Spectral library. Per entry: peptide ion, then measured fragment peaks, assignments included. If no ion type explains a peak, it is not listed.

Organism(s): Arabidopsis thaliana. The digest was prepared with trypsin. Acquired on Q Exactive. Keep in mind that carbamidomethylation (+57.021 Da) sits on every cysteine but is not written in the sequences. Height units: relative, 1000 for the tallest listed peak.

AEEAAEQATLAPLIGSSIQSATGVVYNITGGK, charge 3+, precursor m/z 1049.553
129.103:211 "y1-H2O+"
183.151:137 "PL-CO internal"
201.088:175 "b2+"
201.126:138 "SI internal"
211.144:189 "PL internal"
261.158:245 "y3+"
362.206:282 "y4+"
401.167:168 "b4+"
472.208:460 "b5+"
589.333:206 "y6+"
601.253:214 "b6+"
752.401:670 "y7+"
851.464:572 "y8+"
883.374:195 "b9-H2O+"
996.467:252 "b10-H2O+"
1007.551:1000 "y10+"
1014.473:444 "b10+"
1067.507:186 "b11-H2O+"
1068.513:204 "b11-H2O+ iso1"
1085.511:569 "b11+"
1108.598:730 "y11+"
1179.634:614 "y12+"
1266.665:655 "y13+"
1377.700:250 "y14-NH3+"
1394.746:424 "y14+"
Chance of being right: 99%

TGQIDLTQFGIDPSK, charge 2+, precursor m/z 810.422
120.082:114 "imm F"
129.103:84 "y1-H2O+"
130.087:65 "y1-NH3+"
147.113:138 "y1+"
159.078:146 "b2+"
234.144:76 "y2+"
287.136:772 "b3+"
331.199:1000 "y3+"
446.227:336 "y4+"
515.252:120 "b5+"
616.333:327 "y6+"
763.398:178 "y7+"
874.439:112 "y8-NH3+"
992.507:418 "y9+"
1105.592:160 "y10+"
1220.614:493 "y11+"
Chance of being right: 99%

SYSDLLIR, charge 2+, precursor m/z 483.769
136.077:266 "imm Y"
158.094:10 "y1-NH3+"
175.120:131 "y1+"
223.109:1000 "a2+"
227.177:28 "LL internal"
251.104:104 "b2+"
271.179:41 "y2-NH3+"
288.205:50 "y2+"
316.152:78 "SDL internal"
384.263:12 "y3-NH3+"
401.289:84 "y3+"
429.235:40 "SDLL internal"
514.375:311 "y4+"
629.403:127 "y5+"
716.435:710 "y6+"
879.495:14 "y7+"
Chance of being right: 99%

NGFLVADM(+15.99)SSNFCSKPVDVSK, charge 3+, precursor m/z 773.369
120.082:1000 "imm F"
129.103:238 "y1-H2O+"
130.088:83 "y1-NH3+"
147.114:239 "y1+"
172.073:301 "b2+"
185.167:73 "LV-CO internal"
197.131:78 "PV internal"
213.161:54 "LV internal"
216.136:65 "y2-H2O+"
234.147:274 "y2+"
291.148:61 "a3+"
302.117:73 "b3-NH3+"
319.141:867 "b3+"
333.217:103 "y3+"
411.226:57 "PVDV internal"
432.231:65 "b4+"
448.243:103 "y4+"
644.361:455 "y6+"
858.885:82 "y15++"
894.413:86 "y16++"
894.915:172 "y16++ iso1"
1019.529:103 "y9+"
1367.676:61 "y12+"
Chance of being right: 99%

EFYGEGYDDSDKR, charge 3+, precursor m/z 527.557
120.082:191 "imm F"
136.076:1000 "imm Y"
159.077:75 "GE-CO internal"
175.120:111 "y1+"
187.072:107 "GE internal"
193.098:194 "YG-CO internal"
221.093:120 "YG internal"
244.094:56 "GEG internal"
249.124:228 "a2+"
253.142:19 "y4++"
259.108:41 "b2-H2O+"
277.120:42 "b2+"
303.215:374 "y2+"
310.655:35 "y5++"
336.119:23 "GYD internal"
350.135:25 "YGE internal"
368.168:48 "y6++"
407.159:17 "YGEG internal"
418.243:19 "y3+"
422.172:35 "b3-H2O+"
449.700:53 "y7++"
478.212:176 "y8++"
505.275:104 "y4+"
533.729:86 "y9-H2O++"
542.736:32 "y9++"
571.244:168 "y10++"
620.303:162 "y5+"
652.778:25 "y11++"
717.317:31 "y6-H2O+"
735.331:294 "y6+"
898.396:58 "y7+"
937.407:14 "y8-H2O+"
955.415:194 "y8+"
1084.455:14 "y9+"
1141.485:43 "y10+"
Chance of being right: 99%